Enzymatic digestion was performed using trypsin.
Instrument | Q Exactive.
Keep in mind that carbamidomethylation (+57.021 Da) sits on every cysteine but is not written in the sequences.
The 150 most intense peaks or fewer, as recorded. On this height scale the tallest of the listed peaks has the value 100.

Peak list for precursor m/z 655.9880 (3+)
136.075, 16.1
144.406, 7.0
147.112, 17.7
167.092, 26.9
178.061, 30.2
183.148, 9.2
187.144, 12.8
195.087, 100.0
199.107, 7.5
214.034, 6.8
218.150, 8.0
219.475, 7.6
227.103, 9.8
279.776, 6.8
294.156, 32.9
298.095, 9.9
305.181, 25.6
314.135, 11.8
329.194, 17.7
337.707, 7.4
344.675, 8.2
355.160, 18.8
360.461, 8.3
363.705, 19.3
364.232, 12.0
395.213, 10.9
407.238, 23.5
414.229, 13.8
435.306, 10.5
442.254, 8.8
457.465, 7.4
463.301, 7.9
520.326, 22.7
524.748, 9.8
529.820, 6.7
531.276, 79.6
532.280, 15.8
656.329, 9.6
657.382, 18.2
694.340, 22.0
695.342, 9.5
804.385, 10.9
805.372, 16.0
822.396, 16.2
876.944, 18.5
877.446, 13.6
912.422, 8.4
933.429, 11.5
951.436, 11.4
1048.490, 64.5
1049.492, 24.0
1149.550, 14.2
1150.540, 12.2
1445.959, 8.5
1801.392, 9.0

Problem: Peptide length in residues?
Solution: It has 17 residues.

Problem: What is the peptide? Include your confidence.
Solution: GHVLLHCTPEQYPESAK
Probability correct: 99%

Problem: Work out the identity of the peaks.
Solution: 195.087 b2, 531.276 y5, 1048.490 y9, 294.156 b3, 167.092 a2, 305.181 y3, 1049.492 y9 M+1, 407.238 b4, 520.326 b5, 694.340 y6, 355.160 int(PEQ), 147.112 y1, 329.194 b6++, 822.396 y7, 136.075 imm Y, 805.372 y7-NH3, 532.280 y5 M+1, 1149.550 y10, 364.232 int(LLH), 314.135 int(PES), 933.429 y8-H2O, 951.436 y8, 804.385 y7-H2O, 298.095 int(HC), 227.103 int(PE), 524.748 y9++, 695.342 y6 M+1, 218.150 y2, 463.301 int(HVLL), 199.107 int(TP)

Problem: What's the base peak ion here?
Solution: The annotation at m/z 195.087 is b2, which stands for the first 2 residues (GH), charge 1+.

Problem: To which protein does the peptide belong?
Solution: Dimethylarginine dimethylaminohydrolase 1 (DDAH1, A0A671Y2H0), residues 228 to 244.